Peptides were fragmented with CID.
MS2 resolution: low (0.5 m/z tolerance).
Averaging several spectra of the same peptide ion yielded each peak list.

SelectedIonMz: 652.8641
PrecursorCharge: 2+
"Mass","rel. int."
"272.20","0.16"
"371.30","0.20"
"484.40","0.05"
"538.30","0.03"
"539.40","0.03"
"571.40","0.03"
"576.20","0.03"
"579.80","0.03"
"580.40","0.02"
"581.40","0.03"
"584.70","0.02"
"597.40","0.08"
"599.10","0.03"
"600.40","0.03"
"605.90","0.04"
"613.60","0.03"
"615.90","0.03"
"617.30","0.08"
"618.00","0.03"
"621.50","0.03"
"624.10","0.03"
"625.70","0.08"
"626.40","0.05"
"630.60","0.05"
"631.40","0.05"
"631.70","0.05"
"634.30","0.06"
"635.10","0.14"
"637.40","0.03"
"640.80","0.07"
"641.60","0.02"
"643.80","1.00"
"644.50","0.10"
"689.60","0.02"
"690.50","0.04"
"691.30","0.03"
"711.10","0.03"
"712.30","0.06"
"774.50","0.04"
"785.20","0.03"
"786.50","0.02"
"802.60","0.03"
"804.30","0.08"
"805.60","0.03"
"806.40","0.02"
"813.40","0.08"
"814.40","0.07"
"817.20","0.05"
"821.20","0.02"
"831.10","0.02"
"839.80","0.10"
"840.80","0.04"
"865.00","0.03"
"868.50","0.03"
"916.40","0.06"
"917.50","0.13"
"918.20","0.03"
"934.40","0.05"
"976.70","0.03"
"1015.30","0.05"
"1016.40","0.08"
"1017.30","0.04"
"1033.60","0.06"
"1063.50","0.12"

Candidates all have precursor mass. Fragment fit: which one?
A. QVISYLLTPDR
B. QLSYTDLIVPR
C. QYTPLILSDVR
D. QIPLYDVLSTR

Option B. Matches among the b and y ions: 4 for A, 11 for B, 1 for C and 2 for D.

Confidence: 0.99
Marked peaks:
272.20,y2
371.30,y3
484.40,y4
597.40,y5
813.40,y7
976.70,y8
1063.50,y9
934.40,b8
1033.60,b9
576.20,b5-NH3
804.30,b7-NH3
916.40,b8-H2O
917.50,b8-NH3
1016.40,b9-NH3
643.80,precursor-H2O++
1017.30,b9-NH3 isotope